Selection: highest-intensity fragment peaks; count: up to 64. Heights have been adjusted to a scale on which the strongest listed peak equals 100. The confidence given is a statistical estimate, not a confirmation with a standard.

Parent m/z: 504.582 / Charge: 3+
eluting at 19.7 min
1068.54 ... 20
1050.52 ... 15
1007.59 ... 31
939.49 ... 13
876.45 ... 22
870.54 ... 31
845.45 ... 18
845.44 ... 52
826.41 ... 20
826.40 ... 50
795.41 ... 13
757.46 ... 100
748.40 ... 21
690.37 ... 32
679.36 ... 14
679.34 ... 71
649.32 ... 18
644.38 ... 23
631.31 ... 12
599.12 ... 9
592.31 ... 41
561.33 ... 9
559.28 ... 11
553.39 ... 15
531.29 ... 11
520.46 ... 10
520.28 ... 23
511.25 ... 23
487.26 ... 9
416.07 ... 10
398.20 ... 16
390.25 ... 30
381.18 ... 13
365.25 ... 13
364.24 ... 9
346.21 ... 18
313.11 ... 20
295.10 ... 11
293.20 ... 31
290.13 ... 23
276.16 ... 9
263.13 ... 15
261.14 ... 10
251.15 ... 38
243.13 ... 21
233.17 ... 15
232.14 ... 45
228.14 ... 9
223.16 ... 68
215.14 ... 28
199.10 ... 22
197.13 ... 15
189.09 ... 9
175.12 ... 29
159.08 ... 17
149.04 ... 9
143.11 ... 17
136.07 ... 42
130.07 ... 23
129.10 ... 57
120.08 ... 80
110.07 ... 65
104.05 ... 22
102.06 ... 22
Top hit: ESNIELFSSN(deam)SKR (high, 95%)
Mods: deamidation on N10 | Molecular formula: C63H102N18O25 | Intensity explained: 23% | Backbone bonds with an ion: 6 of 12 | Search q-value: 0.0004 | Precursor neutral mass: 1510.724 Da
What each peak is:
390.25: y(3)
592.31: y(5)
679.34: y(6)
826.40: y(7)
939.49: y(8)
1068.54: y(9)
487.26: y(4)-H2O
1050.52: y(9)-H2O
313.11: b(3)-H2O
102.06: a(1)
189.09: a(2)
120.08: imm. F

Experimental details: The peptides result from digestion with trypsin.